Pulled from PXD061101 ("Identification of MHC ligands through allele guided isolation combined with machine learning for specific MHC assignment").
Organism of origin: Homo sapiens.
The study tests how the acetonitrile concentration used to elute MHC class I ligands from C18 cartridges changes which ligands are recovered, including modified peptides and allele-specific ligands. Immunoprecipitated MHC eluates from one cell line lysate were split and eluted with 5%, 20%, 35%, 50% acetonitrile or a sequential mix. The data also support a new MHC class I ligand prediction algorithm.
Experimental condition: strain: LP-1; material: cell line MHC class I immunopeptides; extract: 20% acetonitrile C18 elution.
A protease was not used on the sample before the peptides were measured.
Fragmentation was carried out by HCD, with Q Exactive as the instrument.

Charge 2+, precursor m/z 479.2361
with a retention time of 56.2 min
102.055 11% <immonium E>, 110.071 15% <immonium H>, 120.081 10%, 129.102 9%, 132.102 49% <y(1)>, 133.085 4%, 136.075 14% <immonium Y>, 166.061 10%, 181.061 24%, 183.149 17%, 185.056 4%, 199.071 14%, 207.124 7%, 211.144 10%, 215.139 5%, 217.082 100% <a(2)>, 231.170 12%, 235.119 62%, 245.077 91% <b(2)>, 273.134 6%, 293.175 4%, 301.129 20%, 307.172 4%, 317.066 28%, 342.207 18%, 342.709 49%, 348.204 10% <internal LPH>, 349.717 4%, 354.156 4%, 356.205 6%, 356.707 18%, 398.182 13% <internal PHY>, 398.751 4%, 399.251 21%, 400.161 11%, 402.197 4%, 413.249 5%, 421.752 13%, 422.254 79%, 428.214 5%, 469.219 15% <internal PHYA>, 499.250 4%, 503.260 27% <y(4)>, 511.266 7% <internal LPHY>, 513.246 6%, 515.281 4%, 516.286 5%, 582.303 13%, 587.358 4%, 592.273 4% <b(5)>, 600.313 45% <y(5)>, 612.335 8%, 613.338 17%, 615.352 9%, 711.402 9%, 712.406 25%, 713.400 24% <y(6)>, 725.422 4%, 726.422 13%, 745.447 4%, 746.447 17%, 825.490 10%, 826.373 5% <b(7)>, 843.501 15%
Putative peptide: DELPHYAL (confidence 0.99)
Modifications: none
Formula: C44H64N10O14
Monoisotopic mass: 956.4603 Da
Share of listed intensity explained: 40%
Source protein: Ribosome biogenesis protein BRX1 homolog (BRIX1, Q8TDN6)
Position in protein: 173-180
Observed mass: 956.458 Da